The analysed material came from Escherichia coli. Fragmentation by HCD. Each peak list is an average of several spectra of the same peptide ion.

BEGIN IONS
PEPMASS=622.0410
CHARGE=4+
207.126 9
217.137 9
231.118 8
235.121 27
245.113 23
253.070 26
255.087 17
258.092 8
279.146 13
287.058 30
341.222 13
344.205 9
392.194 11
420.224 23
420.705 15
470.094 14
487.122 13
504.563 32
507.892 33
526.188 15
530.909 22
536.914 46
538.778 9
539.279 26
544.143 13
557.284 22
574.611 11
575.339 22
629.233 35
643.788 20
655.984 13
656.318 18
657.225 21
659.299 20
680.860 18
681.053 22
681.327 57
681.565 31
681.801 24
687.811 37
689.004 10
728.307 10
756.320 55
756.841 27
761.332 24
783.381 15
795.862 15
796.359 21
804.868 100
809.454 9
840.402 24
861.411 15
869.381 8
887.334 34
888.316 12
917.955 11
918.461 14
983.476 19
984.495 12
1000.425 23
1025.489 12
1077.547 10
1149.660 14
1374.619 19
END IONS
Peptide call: M[+15.9949]CGLVMLLPHGYEGQGPEHSSAR [70%] / MCGLVM[+15.9949]LLPHGYEGQGPEHSSAR [30%]
The fragments leave the site open.
What each peak is (first sequence): 804.87 -> y15²⁺, 536.91 -> y15³⁺, 687.81 -> y13²⁺, 504.56 -> y14³⁺, 235.12 -> internal-PH, 840.40 -> y8, 420.22 -> y4, 557.28 -> y5, 796.36 -> y15-NH3²⁺, 659.30 -> y12²⁺, 983.48 -> y18²⁺, 1374.62 -> y13, 656.32 -> y18³⁺+i, 783.38 -> y7, 861.41 -> y16²⁺, 795.86 -> y15-H2O²⁺, 420.71 -> y8²⁺, 918.46 -> y17²⁺+i, 279.15 -> y5²⁺, 655.98 -> y18³⁺, 1025.49 -> y10, 392.19 -> y7²⁺, 574.61 -> y16³⁺, 917.96 -> y17²⁺, 689.00 -> y19³⁺, 344.21 -> internal-LVM, 207.13 -> internal-PH-CO, 231.12 -> internal-VM